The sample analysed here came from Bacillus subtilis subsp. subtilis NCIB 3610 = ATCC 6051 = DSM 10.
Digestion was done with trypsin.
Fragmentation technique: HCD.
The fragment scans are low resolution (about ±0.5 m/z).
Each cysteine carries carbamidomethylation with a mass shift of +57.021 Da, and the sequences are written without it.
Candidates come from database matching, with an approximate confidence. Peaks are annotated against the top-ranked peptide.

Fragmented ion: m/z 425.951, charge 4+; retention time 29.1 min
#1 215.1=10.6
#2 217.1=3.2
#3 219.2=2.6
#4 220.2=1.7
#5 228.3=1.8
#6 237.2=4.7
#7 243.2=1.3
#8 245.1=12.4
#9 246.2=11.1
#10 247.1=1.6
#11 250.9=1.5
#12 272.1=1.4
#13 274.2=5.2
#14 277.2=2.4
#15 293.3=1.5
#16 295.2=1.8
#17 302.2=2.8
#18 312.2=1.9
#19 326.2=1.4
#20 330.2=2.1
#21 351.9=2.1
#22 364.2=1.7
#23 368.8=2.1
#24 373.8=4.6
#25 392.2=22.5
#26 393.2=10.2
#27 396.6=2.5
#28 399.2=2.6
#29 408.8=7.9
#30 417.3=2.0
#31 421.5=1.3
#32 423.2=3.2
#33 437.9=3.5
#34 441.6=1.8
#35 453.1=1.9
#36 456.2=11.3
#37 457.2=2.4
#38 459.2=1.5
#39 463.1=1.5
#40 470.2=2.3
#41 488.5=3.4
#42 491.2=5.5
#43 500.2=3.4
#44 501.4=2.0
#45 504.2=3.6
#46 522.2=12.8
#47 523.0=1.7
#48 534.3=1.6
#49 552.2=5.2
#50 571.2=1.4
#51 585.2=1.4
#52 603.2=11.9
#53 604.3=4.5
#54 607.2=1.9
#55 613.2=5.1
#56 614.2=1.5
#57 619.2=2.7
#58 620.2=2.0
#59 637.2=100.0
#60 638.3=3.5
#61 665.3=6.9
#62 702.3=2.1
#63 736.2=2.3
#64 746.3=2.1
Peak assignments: 237.2 b2; 399.2 y3; 456.2 y4; 457.2 y4 isotope; 500.2 b9++; 603.2 y5; 604.3 y5 isotope; 613.2 b5; 614.2 b5 isotope; 702.3 y6
Best hit: VHSECLTGDVFGSHR, 0.99
Calculated mass: 1699.7737 Da
Share of listed intensity explained: 14%
Bonds covered: 6 of 14
Protein match: Riboflavin biosynthesis protein RibBA (ribBA, P17620)
Protein's organism: Bacillus subtilis
Stretches of unproven order: V1-H2, S3-C5, L6-D9, S13-R15